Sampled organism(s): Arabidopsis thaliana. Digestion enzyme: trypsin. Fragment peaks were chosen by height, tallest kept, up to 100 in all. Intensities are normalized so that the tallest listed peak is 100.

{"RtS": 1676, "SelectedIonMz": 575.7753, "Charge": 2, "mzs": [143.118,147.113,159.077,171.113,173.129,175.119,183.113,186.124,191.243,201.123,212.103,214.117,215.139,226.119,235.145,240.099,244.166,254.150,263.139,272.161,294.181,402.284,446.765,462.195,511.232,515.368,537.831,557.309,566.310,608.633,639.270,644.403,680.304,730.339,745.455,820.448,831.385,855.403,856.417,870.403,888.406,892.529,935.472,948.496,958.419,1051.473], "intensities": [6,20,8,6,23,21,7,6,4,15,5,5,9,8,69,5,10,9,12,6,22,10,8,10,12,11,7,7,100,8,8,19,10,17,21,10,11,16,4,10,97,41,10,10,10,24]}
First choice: VYGTGTYDFK
Reliability: high
Modified residues: none; Molecular formula: C54H75N11O17; Calculated mass: 1149.5342 Da; Error: +1.6 ppm; Matched intensity: 37%; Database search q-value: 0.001; Measured neutral mass: 1149.536 Da; Order not shown by the fragments: G5-D8
Annotated peaks: 147.113: y1, 235.145: a2, 263.139: b2, 294.181: y2, 730.339: y6, 831.385: y7, 870.403: y8-H2O, 888.406: y8, 1051.473: y9